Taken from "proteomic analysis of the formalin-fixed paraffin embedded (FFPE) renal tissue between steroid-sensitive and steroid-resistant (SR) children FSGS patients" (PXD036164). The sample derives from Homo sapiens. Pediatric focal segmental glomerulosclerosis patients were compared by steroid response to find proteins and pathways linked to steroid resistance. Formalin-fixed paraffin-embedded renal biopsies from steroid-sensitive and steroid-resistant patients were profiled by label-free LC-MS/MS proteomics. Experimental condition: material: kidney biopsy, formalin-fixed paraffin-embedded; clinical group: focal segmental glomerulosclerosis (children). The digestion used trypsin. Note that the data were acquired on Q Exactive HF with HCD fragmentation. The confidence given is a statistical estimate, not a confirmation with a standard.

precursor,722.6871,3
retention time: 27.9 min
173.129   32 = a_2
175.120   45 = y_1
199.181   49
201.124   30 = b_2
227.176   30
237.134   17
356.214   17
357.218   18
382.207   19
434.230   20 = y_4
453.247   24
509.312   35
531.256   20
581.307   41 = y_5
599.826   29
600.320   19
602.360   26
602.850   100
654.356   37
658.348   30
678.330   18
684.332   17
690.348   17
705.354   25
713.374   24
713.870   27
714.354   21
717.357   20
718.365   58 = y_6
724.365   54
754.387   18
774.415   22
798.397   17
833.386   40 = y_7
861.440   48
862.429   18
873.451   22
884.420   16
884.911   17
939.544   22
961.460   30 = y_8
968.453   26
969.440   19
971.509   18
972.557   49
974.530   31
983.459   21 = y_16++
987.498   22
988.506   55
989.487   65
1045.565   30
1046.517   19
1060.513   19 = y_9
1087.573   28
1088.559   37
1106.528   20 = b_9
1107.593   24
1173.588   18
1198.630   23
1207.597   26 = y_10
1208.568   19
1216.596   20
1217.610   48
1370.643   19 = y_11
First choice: VTSEELHYFVQN[Deamidated]HFTSAR (confidence 98%)
Modified residues: deamidation on N12
Precursor mass error: +10.0 ppm
Intensity explained: 22%
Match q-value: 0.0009
Protein: Cytochrome b-c1 complex subunit 2, mitochondrial (UQCRC2, P22695)